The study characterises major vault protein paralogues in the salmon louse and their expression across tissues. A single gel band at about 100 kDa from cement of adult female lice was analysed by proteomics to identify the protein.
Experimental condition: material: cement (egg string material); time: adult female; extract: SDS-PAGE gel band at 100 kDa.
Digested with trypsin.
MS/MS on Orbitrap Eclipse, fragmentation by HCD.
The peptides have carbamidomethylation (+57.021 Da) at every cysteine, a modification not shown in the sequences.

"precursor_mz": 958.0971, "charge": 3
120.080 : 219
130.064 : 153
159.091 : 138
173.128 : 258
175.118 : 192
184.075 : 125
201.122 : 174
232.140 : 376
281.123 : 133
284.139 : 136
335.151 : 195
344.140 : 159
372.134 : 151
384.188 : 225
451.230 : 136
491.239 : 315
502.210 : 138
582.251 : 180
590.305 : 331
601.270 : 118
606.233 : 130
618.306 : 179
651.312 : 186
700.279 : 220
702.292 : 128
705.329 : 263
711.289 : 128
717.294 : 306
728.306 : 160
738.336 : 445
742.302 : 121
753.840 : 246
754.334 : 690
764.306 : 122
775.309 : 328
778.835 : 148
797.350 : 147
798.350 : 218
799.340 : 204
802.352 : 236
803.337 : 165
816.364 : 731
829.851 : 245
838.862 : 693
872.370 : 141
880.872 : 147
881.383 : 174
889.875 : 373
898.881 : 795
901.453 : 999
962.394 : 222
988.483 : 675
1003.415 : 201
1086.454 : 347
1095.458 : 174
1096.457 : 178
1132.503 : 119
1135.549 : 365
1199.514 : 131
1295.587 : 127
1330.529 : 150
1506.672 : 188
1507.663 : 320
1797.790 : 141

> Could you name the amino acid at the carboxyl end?
R = arginine.

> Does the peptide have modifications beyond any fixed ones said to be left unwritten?
None to report.

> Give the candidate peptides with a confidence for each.
TVTTEEGDEVAFSPNCFSPVDVGVCR
Chance of being right: 99%
Competing matches: none found

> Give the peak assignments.
175.118  y1
335.151  y2
491.239  y4
590.305  y5
705.329  y6
901.453  y8
451.230  y8++
988.483  y9
1135.549  y10
1295.587  y11
1506.672  y13
753.840  y13++
797.350  y14++
201.122  b2
962.394  b9
1132.503  b11
173.128  a2
372.134  PNC internal
606.233  PNCFS internal
120.080  immonium F
1507.663  y13 isotope

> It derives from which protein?
BPTI/Kunitz inhibitor domain-containing protein (A0A0K2V3B3), residues 1156 to 1181 (other genes whose proteins hold it: 1).

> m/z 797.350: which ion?
The peak at m/z 797.350 comes from y14++, that is, the last 14 residues (SPNCFSPVDVGVCR), charge 2+.

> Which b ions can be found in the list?
b2, b9 and b11.